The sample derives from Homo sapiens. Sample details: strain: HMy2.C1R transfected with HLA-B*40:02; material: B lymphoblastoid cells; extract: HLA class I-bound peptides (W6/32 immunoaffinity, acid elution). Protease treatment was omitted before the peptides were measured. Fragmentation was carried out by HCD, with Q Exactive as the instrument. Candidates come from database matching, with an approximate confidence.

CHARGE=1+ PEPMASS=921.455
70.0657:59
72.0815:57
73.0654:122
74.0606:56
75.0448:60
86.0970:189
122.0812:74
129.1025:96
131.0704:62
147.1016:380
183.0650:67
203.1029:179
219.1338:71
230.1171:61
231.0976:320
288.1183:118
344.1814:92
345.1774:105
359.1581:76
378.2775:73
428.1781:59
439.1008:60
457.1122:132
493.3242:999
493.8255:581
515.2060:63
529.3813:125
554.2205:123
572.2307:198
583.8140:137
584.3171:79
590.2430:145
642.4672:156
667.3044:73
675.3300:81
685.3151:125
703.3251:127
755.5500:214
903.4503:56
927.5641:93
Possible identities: {"SEAASSGISL": "high"}
Formula: C37H64N10O17 | Intensity explained: 24% | Backbone bonds with an ion: 4 of 9 | Protein match: Protein strawberry notch homolog 1 (SBNO1, A3KN83) | Protein positions: 939-948 | Taxon: Homo sapiens | Neutral mass: 920.448 Da
Ions assigned: y2 = 219.1338 | b3 = 288.1183 | b4 = 359.1581 | b7 = 590.2430 | b8 = 703.3251 | b5-H2O = 428.1781 | b6-H2O = 515.2060 | b7-H2O = 572.2307 | b8-H2O = 685.3151 | a8 = 675.3300 | precursor-H2O = 903.4503 | internal SSGI = 345.1774 | imm(L/I) = 86.0970